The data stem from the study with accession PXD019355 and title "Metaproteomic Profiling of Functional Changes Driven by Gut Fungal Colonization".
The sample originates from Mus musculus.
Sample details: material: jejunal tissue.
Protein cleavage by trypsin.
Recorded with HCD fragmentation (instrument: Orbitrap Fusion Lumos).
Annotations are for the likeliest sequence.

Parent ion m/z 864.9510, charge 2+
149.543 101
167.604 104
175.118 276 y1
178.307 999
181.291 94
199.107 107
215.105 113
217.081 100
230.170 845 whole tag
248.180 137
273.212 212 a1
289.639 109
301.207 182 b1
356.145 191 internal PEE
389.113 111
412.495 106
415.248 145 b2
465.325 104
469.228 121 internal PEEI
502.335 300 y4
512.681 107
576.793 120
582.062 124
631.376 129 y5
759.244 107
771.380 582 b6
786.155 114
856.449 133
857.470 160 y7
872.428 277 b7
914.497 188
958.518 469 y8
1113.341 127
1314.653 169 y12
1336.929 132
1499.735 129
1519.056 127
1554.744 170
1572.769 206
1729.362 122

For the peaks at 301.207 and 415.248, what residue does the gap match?
They sit 114.041 apart, and that matches asparagine (N) (residue mass 114.043).

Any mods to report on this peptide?
Yes. To be listed: a TMT 6/10/11-plex tag on the N-terminus.

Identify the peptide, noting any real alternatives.
[TMT6plex]-ANGPSDTPEEILTR
Match confidence: confident

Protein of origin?
Ribosomal protein S6 kinase alpha-1 (Rps6ka1, P18653), residues 604 to 617.